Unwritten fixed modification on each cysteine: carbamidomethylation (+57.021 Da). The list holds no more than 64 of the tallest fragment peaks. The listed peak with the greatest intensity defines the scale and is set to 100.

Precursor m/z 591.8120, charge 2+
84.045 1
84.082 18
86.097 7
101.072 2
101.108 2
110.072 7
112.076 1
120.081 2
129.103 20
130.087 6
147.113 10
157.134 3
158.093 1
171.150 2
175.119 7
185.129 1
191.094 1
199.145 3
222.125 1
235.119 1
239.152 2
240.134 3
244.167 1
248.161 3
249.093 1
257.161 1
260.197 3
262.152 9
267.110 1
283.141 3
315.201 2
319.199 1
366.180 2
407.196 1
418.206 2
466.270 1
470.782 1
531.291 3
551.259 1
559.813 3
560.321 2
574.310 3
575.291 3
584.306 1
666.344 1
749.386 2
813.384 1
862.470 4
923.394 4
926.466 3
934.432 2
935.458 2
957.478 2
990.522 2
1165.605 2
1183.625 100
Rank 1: KQIM(+15.99)AEFATK
Probability: 99%
Matched intensity: 36% | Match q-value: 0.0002 | Protein's organism: Streptomyces rimosus | Precursor neutral mass: 1181.609 Da
Fragment annotation: 147.113: y1 | 248.161: y2 | 319.199: y3 | 466.270: y4 | 666.344: y6 | 813.384: y7 | 407.196: y7^2 | 926.466: y8 | 257.161: b2 | 935.458: b8 | 129.103: y1-18 | 130.087: y1-17 | 749.386: y7-64 | 862.470: y8-64 | 990.522: y9-64 | 239.152: b2-18 | 240.134: b2-17 | 101.108: a1 | 559.813: precursor-64^2 | 84.045: imm(E-18) | 84.082: imm(K-17) | 86.097: imm(L/I) | 101.072: imm(Q) | 120.081: imm(F)

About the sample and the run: Species: Streptomyces rimosus subsp. rimosus. Sample details: material: cells. The digestion used trypsin. These spectra were measured on Q Exactive HF. Where isotope peaks gave a fragment's charge, it was converted to its singly charged m/z.